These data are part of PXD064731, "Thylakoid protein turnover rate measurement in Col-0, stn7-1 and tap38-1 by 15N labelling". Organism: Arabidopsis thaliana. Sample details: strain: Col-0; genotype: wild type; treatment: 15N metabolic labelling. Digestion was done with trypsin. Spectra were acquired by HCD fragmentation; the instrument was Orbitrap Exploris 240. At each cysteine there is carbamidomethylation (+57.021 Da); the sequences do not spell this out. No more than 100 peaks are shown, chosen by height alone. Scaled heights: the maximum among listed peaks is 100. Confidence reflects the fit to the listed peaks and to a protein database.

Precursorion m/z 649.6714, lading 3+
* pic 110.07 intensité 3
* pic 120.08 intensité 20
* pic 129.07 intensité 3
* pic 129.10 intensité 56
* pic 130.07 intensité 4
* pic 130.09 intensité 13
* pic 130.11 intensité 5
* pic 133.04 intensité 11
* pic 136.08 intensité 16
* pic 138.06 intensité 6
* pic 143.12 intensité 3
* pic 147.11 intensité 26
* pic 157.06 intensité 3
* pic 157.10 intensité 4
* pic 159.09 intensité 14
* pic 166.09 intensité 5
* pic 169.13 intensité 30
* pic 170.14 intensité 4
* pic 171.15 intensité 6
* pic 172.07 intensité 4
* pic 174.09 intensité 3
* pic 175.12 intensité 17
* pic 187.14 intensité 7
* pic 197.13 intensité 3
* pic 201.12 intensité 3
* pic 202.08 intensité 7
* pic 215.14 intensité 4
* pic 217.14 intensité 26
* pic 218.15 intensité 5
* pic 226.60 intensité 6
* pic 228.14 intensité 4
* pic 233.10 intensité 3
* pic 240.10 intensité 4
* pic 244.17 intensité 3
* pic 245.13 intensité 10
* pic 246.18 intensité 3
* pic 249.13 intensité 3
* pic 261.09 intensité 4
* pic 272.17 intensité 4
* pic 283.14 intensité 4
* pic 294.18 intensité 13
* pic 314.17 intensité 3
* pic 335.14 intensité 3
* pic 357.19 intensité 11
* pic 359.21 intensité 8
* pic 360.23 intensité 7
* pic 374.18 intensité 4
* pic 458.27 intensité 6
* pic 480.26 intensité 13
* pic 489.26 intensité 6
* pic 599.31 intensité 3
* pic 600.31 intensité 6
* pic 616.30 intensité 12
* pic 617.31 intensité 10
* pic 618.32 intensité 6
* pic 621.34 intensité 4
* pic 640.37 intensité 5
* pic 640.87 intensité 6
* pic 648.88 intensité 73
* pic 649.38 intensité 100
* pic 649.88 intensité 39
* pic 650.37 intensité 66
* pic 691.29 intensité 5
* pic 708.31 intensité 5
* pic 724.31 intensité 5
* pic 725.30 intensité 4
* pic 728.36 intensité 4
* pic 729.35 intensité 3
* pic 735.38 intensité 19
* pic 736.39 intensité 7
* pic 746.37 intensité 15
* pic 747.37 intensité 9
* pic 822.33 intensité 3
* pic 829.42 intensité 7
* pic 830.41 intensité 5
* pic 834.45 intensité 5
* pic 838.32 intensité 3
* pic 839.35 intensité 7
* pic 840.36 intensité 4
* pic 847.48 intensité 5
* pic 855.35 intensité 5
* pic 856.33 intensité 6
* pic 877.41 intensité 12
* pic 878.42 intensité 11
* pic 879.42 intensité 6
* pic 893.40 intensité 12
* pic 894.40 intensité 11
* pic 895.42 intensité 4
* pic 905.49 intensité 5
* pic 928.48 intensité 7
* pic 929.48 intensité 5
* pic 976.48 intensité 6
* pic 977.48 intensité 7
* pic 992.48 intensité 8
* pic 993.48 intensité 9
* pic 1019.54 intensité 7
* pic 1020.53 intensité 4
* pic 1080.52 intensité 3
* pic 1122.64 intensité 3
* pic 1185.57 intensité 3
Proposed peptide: NSVGGVATEINAVNYVSPR
Confidence: almost certain
PTMs: none | Chemical formula: C83H135N25O29 | Monoisotopic mass: 1945.9858 Da | Share of listed intensity explained: 12% | Bonds covered: 10 of 18 | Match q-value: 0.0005 | Species: Arabidopsis thaliana | Measured neutral mass: 1945.992 Da | Cleavage: one end was not made by the enzyme | Stretches of unproven order: N1-S2, V3-I10
Peak identities: 735.38 = y6, 175.12 = y1, 136.08 = imm. Y, 359.21 = y3, 1019.54 = y9, 202.08 = b2, 928.48 = b10, 458.27 = y4, 929.48 = b10 M+1, 834.45 = y7, 905.49 = y8, 621.34 = y5, 283.14 = b3-18, 1020.53 = y9 M+1, 272.17 = y2, 174.09 = a2